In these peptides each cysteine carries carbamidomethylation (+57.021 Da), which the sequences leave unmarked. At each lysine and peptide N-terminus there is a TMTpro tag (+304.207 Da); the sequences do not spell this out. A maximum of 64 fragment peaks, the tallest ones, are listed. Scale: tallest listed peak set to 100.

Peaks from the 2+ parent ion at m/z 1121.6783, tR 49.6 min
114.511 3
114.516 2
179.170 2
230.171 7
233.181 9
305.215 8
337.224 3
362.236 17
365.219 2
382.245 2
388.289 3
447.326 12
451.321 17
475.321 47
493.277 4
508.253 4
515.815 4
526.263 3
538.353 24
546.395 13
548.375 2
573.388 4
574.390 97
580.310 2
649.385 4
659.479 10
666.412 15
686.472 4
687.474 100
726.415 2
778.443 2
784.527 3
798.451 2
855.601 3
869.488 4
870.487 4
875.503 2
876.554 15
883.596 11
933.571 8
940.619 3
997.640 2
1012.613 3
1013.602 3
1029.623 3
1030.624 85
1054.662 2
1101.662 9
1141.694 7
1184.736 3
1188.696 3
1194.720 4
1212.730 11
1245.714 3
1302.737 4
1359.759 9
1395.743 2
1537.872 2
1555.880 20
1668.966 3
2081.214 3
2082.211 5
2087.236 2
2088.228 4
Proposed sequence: GLVLPVGGGSAPGPLQSK
Confidence in the match: 0.99
Mods: only the fixed ones
Elemental formula: C89[13C]14H174N22[15N]4O28
Calculated monoisotopic mass: 2241.3342 Da
Precursor error: +3.5 ppm
Share of listed intensity explained: 88%
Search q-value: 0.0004
Source protein: Mediator of RNA polymerase II transcription subunit 25 (MED25, Q71SY5)
Taxon: Homo sapiens
Order not shown by the fragments: P14-L15
Explained peaks: whole tag 305.215; b1 362.236; int PGPL 365.219; a2 447.326; y1 451.321; b2 475.321; int PGPLQ 493.277; y2 538.353; a3 546.395; b3 574.390; int PGPLQS 580.310; y3-NH3 649.385; a4 659.479; y3 666.412; b4 687.474; y14^2 778.443; b5 784.527; a6 855.601; y5 876.554; b6 883.596; y6 933.571; b7 940.619; b8 997.640; y7-H2O 1012.613; y7-NH3 1013.602; y7 1030.624; b9 1054.662; y8 1101.662; b10 1141.694; a11 1184.736; y9 1188.696; b11-H2O 1194.720; b11 1212.730; y10 1245.714; y11 1302.737; y12 1359.759; y14-H2O 1537.872; y14 1555.880; y15 1668.966

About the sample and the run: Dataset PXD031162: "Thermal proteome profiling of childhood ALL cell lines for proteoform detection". In terms of species, the sample is from Homo sapiens. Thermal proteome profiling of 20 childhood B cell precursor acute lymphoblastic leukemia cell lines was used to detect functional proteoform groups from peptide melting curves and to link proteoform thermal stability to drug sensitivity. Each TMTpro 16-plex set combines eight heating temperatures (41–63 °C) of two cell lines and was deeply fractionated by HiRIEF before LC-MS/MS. Experimental condition: material: cells; health: childhood B cell precursor acute lymphoblastic leukemia; extract: soluble protein after heat treatment; fraction: 56. Enzyme: trypsin. Instrument used: Q Exactive HF. Fragmentation used: HCD.